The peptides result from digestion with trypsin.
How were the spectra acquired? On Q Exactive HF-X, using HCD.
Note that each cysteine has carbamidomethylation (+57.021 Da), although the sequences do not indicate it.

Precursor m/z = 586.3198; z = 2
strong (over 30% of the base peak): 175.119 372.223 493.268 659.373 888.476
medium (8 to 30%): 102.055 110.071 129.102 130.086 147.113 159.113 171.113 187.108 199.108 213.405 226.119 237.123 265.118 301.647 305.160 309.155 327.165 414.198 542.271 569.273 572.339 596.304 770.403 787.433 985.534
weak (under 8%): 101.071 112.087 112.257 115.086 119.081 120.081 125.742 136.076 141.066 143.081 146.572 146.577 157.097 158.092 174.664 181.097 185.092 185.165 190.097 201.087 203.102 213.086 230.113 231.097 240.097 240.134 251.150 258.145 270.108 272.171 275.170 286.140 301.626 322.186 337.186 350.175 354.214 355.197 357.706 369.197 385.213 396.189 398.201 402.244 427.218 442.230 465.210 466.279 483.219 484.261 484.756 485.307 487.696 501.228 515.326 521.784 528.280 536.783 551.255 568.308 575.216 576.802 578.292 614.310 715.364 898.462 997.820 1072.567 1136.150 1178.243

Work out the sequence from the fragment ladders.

Taking the precursor at m/z 586.3198 with its charge of 2+, we get a neutral mass of 1170.625 Da.

y-ion ladder, read starting at the C-terminus, from H2O plus a proton (19.018):
y1 147.113: +128.095 = K
y2 275.170: +128.057 = Q
y3 372.223: +97.053 = P
y4 485.307: +113.084 = L/I
y5 572.339: +87.032 = S
y6 659.373: +87.034 = S
y7 787.433: +128.060 = Q
y8 888.476: +101.043 = T
y9 985.534: +97.058 = P
y10 1072.567: +87.033 = S
Whole peptide (MH+) minus the last y ion: 99.07 = V

Stepping through the b ions from the N-terminus, beginning from a proton (1.007):
b2 187.108: +186.101 = a gap, perhaps S + V
b4 385.213: +198.105 = a gap, perhaps P + T

We match the spectrum to VSPTQSSIPQK, calculated mass 1170.624 Da. These steps cannot tell L from I.

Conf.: 0.99
Explained peaks: Imm-Q 101.071; y1-H2O 129.102; y1-NH3 130.086; y1 147.113; internal-SP-CO 157.097; a2 159.113; internal-PT-CO 171.113; internal-PT-H2O 181.097; internal-SP 185.092; b2 187.108; internal-PT 199.108; internal-PQ 226.119; internal-TQ 230.113; y2-NH3 258.145; y2 275.170; internal-SPT 286.140; internal-PTQ-H2O 309.155; internal-PTQ 327.165; y3-H2O 354.214; y3-NH3 355.197; y3 372.223; b4 385.213; internal-SPTQ 414.198; y9-H2O++ 484.261; y9-NH3++ 484.756; y4 485.307; y9++ 493.268; internal-PTQSS 501.228; y10++ 536.783; y5 572.339; internal-PTQSSI 614.310; y6 659.373; y7-NH3 770.403; y7 787.433; y8 888.476; y9 985.534; y10 1072.567